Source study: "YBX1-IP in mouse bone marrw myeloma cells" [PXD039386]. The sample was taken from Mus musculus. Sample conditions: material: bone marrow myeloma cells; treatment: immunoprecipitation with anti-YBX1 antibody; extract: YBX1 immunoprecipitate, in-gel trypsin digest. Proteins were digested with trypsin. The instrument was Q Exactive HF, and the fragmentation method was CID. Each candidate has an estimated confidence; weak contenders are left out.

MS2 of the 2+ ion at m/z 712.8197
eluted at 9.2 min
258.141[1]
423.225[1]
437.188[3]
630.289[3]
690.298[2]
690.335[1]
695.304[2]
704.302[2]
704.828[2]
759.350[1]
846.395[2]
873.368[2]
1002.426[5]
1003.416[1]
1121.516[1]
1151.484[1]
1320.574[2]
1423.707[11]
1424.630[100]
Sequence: (+57.02)-RGETENEEFEK, 0.20; or RGETE(+57.02)NEEFEK, 0.10; or RGE(+57.02)TENEEFEK, 0.05
Labelled peaks (best match):
y3: 423.225
b5: 630.289
b7: 873.368
b7(2+): 437.188
b8: 1002.426
y2-H2O: 258.141
parent-NH3(2+): 704.302
parent: 1424.630